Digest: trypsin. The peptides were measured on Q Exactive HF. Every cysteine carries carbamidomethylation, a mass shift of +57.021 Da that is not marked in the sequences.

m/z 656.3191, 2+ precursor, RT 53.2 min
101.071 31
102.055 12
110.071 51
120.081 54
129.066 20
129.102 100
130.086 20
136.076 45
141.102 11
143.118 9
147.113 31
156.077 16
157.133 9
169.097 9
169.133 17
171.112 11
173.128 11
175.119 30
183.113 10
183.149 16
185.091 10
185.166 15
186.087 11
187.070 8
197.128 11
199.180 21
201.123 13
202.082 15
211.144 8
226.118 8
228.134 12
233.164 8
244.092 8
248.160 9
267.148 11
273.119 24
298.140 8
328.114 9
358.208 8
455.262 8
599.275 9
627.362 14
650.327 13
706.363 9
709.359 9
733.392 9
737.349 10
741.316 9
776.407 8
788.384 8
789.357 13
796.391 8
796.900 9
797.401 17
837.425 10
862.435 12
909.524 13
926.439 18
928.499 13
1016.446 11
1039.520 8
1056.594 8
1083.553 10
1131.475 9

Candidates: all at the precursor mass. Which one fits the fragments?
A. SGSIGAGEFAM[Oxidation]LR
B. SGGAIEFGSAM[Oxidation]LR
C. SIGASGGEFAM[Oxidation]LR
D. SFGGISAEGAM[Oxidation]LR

Select B (SGGAIEFGSAM[Oxidation]LR).

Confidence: secure
Peak identities:
120.08  immonium F
175.12  y1
273.12  b4
926.44  y8
797.40  y7
202.08  b3
650.33  y6
102.06  immonium E
862.44  y8-CH4SO
1039.52  y9